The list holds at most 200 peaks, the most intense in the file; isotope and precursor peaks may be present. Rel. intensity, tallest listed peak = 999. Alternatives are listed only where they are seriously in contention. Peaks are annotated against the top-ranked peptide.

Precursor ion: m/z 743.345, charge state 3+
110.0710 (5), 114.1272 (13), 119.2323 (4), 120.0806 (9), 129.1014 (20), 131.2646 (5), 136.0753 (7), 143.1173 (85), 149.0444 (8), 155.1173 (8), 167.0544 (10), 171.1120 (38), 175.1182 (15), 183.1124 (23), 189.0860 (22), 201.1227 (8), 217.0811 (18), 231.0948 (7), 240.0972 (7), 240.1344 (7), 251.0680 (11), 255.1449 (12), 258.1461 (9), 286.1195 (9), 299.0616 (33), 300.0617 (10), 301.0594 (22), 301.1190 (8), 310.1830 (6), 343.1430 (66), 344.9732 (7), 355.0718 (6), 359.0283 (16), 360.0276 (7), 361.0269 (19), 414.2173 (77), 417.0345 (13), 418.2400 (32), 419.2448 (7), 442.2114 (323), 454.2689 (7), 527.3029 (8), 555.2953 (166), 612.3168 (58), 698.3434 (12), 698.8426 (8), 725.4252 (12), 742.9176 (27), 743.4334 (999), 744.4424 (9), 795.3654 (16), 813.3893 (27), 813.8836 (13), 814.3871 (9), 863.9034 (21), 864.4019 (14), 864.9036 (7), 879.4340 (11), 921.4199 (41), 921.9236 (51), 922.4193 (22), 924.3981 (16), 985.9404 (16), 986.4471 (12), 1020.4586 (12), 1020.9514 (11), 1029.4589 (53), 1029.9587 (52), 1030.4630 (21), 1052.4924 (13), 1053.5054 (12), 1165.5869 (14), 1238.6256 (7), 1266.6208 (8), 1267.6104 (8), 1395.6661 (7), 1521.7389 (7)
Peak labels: 143.1173 a2, 1029.4589 y18^2, 1029.9587 y18^2 13C, 921.9236 y16^2 13C, 921.4199 y16^2, 171.1120 b2, 418.2400 y4, 813.3893 y14^2, 922.4193 y16^2 13C2, 863.9034 y15^2, 1030.4630 y18^2 13C2, 924.3981 y8, 985.9404 y17^2, 795.3654 y7, 175.1182 y1, 864.4019 y15^2 13C, 1165.5869 y10, 813.8836 y14^2 13C, 1052.4924 y9, 698.3434 y12^2, 1020.4586 y18-H2O^2, 986.4471 y17^2 13C, 1020.9514 y18-H2O^2 13C, 120.0806 immonium F, 814.3871 y14^2 13C2, 258.1461 b3, 1266.6208 y11, 698.8426 y12^2 13C, 240.1344 b3-H2O, 1395.6661 y12, 864.9036 y15^2 13C2, 419.2448 y4 13C
Potential peptides:
1) GLSEDTTEETLKES[Formyl]FDGSVR - strong
Molecular formula: C92H146N24O40; Theoretical neutral mass: 2227.0128 Da; Share of listed intensity explained: 24%; Residues the ladder does not order: G1-L2, T7-E8, S14-D16, G17-V19

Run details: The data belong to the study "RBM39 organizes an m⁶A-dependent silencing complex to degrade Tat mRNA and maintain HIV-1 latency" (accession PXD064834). The specimen is from Homo sapiens. The sample: strain: J-Lat 10.6 (latently HIV-1-infected Jurkat); material: cell lysate; extract: RNA pull-down eluate. Peptides were generated by digestion with trypsin. MS2 spectra: HCD, acquired on Orbitrap Fusion Lumos.